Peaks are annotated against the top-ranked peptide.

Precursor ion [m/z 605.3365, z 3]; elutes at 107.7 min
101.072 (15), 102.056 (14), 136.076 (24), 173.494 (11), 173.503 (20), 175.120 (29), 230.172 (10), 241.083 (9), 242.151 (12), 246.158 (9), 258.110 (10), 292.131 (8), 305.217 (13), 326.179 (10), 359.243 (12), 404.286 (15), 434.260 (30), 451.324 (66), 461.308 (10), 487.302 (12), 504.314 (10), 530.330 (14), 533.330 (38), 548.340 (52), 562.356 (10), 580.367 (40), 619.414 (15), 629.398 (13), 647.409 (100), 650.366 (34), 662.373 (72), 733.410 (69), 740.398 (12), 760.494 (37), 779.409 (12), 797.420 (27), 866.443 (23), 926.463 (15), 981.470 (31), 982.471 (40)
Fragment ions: y1 451.32 | y2 580.37 | y3 740.40 | y4 797.42 | y5 926.46 | b1 404.29 | b2 461.31 | b3 548.34 | b4 647.41 | b5 760.49 | y2-H2O 562.36 | y4-H2O 779.41 | b3-H2O 530.33 | b4-H2O 629.40 | a4 619.41 | internal LQ 242.15 | internal QE 258.11 | immonium Q 101.07 | immonium E 102.06 | intact tag 305.22
Match: [+304.2071]-VGSVLQEGC[+57.0215]EK[+304.2071] [0.99]
Monoisotopic mass: 1812.9901 Da
Share of listed intensity explained: 50%
Bonds covered: 10 of 10
Species: Mus musculus
Residues whose order the peaks leave open: none

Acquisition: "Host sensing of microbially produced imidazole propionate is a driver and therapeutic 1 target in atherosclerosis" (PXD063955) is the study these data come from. The sample was prepared from Mus musculus. The digest was prepared with trypsin. These are HCD spectra acquired on Orbitrap Fusion.